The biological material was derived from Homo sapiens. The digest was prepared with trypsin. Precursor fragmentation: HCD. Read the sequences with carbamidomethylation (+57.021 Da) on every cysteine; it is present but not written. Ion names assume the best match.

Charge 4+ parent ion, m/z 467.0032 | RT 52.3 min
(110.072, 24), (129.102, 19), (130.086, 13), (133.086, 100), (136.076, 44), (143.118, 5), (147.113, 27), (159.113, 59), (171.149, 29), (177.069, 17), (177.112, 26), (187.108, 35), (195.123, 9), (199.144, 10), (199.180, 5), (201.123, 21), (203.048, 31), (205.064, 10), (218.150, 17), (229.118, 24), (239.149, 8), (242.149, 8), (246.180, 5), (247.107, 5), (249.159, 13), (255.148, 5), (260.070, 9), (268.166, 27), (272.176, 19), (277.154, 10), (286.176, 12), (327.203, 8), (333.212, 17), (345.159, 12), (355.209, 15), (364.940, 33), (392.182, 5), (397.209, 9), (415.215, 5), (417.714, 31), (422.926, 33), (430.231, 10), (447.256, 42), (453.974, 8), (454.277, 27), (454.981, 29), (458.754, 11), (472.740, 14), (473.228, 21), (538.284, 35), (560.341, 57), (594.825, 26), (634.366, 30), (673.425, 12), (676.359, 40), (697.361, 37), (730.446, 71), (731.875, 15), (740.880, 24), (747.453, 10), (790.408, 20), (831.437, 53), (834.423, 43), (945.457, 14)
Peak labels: a2 (159.113), y15-17^2 (831.437), Y immonium (136.076), y8 (834.423), y12^2 (676.359), y7 (697.361), y10^2 (538.284), b2 (187.108), y8^2 (417.714), internal VV-28 (171.149), y1 (147.113), b3-18 (268.166), y4 (454.277), y11^2 (594.825), y13^2 (740.880), H immonium (110.072), internal VE (229.118), y9-17^2 (473.228), y2-17 (201.123), y14^2 (790.408), y1-18 (129.102), y2 (218.150), y13-18^2 (731.875), y3 (355.209), y9-17 (945.457), y9-18^2 (472.740), y1-17 (130.086), internal YL-28 (249.159), b3 (286.176), internal VV (199.144), internal YL (277.154), internal LQ (242.149), internal SVVE (415.215), internal VEY (392.182)
Assignment: VSVVEYLLQHGADVHAK
Confidence: 99%
Chemical formula: C84H133N23O25
Theoretical neutral mass: 1863.9843 Da
Mass error: -0.3 ppm
Backbone bonds with an ion: 12 of 16
Species: Homo sapiens
Residues whose order the peaks leave open: V1-S2, L8-Q9, G11-D13